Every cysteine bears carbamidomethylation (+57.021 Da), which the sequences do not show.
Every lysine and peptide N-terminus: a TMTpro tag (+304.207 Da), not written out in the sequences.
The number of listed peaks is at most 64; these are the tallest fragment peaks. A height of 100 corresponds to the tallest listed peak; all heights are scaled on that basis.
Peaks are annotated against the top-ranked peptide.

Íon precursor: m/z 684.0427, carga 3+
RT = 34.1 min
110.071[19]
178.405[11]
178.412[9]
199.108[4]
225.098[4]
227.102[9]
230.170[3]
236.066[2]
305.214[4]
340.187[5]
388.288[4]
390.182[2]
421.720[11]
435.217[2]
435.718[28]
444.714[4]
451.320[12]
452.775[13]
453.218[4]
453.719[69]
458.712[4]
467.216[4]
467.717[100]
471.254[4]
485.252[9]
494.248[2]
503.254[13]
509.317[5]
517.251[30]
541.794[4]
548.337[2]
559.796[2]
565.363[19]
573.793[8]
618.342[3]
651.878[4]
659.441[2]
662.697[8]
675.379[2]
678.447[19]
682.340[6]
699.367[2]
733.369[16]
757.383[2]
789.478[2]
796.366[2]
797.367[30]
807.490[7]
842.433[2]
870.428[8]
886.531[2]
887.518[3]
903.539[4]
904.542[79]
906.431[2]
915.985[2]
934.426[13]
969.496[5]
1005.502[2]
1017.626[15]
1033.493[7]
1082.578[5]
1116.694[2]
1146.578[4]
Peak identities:
  451.320 y1 +K
  565.363 y2 +N
  678.447 y3 +L
  807.490 y4 +E
  904.542 y5 +P
  452.775 y5 2+
  1017.626 y6 +L
  509.317 y6 2+
  1116.694 y7 +V
  682.340 b3 +M[Oxidation]TE
  797.367 b4 +D
  934.426 b5 +H
  467.717 b5 2+
  1033.493 b6 +V
  517.251 b6 2+
  1146.578 b7 +L
  573.793 b7 2+
  548.337 y2-NH3
  789.478 y4-H2O
  886.531 y5-H2O
  887.518 y5-NH3
  618.342 b3-CH4SO
  733.369 b4-CH4SO
  870.428 b5-CH4SO
  458.712 b5-H2O 2+
  969.496 b6-CH4SO
  1082.578 b7-CH4SO
  906.431 a5
  1005.502 a6
  199.108 int. PE-CO
  227.102 int. PE
  340.187 int. LPE
  110.071 imm(H)
  305.214 intact tag
Possible sequences: {"M[Oxidation]TEDHVLPELNK": "99%"}
PTMs: oxidation on M1 | Explained intensity: 68% | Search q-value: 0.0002 | From protein: Anaphase-promoting complex subunit 4 (ANAPC4, Q9UJX5) | Protein's organism: Homo sapiens | Precursor neutral mass: 2049.106 Da | Order not shown by the fragments: M1-E3

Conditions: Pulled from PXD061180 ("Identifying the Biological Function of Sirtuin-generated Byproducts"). The sample was sourced from Homo sapiens. Recorded for this sample: strain: HCT116; material: cell lysate; extract: soluble fraction after 48-58 °C heat gradient; multiplexed treatments: water control, O-acetyl-ADP-ribose, ADP-ribose, nicotinamide, NAD, AMP (1 mM each). The sample was digested using trypsin. Mass spectrometer: Orbitrap Fusion Lumos. Fragmentation method: HCD.